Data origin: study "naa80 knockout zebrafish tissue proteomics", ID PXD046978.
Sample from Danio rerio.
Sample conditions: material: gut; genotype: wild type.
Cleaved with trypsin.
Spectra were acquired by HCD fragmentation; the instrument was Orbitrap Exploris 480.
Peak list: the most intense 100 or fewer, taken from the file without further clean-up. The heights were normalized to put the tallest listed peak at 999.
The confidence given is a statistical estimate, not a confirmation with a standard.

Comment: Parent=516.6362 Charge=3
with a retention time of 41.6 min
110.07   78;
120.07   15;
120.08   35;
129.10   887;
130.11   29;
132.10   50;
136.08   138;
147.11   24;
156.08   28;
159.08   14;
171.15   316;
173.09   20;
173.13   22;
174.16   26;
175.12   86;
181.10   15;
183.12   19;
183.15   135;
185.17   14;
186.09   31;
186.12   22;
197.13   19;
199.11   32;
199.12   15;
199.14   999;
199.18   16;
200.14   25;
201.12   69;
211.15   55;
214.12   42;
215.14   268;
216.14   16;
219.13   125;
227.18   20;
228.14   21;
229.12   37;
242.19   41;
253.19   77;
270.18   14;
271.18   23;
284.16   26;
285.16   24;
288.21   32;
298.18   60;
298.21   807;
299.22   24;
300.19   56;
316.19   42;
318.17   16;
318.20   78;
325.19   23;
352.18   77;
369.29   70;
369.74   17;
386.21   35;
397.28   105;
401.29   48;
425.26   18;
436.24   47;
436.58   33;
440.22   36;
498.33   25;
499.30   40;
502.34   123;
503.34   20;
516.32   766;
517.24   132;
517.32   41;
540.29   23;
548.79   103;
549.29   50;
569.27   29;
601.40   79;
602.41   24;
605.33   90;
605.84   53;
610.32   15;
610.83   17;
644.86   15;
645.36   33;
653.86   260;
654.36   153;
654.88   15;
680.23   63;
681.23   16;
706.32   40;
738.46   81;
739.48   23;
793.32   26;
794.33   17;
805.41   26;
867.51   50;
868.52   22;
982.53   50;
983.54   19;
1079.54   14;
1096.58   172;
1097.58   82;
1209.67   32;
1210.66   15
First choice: LKPINDEHVTIIR (secure, 99%)
Bond coverage: 11 of 12 | Protein match: Carboxypeptidase B (cpb1, F1QJN9) | Species: Danio rerio | Neutral mass: 1546.887 Da
Explained peaks:
* 175.12 = y1
* 288.21 = y2
* 401.29 = y3
* 502.34 = y4
* 601.40 = y5
* 738.46 = y6
* 369.74 = y6(2+)
* 867.51 = y7
* 982.53 = y8
* 1096.58 = y9
* 548.79 = y9(2+)
* 1209.67 = y10
* 605.33 = y10(2+)
* 653.86 = y11(2+)
* 436.24 = y11(3+)
* 242.19 = b2
* 271.18 = y2-NH3
* 425.26 = y7-H2O(2+)
* 1079.54 = y9-NH3
* 540.29 = y9-NH3(2+)
* 644.86 = y11-H2O(2+)
* 325.19 = int(PIN)
* 440.22 = int(PIND)
* 706.32 = int(PINDEH)
* 110.07 = imm. H
* 503.34 = y4 isotope
* 549.29 = y9(2+) isotope
* 605.84 = y10(2+) isotope
* 654.36 = y11(2+) isotope
* 868.52 = y7 isotope
* 983.54 = y8 isotope
* 1097.58 = y9 isotope